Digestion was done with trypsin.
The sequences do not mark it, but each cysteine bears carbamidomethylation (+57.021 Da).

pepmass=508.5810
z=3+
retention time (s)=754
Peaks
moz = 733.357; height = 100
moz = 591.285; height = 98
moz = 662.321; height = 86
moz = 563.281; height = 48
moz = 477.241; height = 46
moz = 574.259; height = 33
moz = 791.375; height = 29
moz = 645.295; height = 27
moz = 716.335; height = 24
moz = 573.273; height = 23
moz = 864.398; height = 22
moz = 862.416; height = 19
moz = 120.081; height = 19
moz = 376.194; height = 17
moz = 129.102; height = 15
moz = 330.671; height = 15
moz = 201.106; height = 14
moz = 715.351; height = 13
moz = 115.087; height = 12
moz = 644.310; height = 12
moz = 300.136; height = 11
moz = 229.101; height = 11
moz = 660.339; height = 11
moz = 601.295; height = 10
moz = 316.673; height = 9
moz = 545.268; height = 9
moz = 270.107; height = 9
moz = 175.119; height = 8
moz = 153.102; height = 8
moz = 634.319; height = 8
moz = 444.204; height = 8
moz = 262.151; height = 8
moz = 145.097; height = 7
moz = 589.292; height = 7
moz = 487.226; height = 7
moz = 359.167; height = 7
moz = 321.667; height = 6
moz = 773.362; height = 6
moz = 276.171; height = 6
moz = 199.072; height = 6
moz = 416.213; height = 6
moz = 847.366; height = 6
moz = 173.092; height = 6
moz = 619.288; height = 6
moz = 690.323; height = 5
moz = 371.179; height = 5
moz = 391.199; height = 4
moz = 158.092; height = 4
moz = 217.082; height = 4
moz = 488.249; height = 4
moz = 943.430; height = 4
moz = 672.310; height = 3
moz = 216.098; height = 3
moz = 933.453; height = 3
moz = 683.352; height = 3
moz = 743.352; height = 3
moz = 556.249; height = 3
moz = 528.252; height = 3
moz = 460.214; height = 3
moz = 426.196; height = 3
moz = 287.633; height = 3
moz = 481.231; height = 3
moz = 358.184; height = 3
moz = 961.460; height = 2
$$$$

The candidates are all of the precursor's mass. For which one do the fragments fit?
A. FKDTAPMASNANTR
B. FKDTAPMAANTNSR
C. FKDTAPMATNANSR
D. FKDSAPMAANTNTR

It's B: FKDTAPMAANTNSR.

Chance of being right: 0.95
Labelled peaks: F immonium (120.081), internal TA-CO (145.097), y1-NH3 (158.092), internal TA (173.092), y1 (175.119), internal DT-H2O (199.072), internal PM-CO (201.106), internal NT (216.098), internal DT (217.082), internal PM (229.101), y2 (262.151), b2 (276.171), y5-NH3++ (287.633), internal APM (300.136), b6-H2O++ (321.667), b6++ (330.671), y3-H2O (358.184), y3-NH3 (359.167), y3 (376.194), b3 (391.199), internal KDTA (416.213), y4-NH3 (460.214), y4 (477.241), y9++ (481.231), b5-H2O (545.268), b5 (563.281), y5-H2O (573.273), y5-NH3 (574.259), y5 (591.285), y6-H2O (644.310), y6-NH3 (645.295), b6 (660.339), y6 (662.321), y7-H2O (715.351), y7-NH3 (716.335), y7 (733.357), b7-H2O (773.362), b7 (791.375), y8-NH3 (847.366), b8 (862.416), y8 (864.398), b9 (933.453), y9-H2O (943.430), y9 (961.460)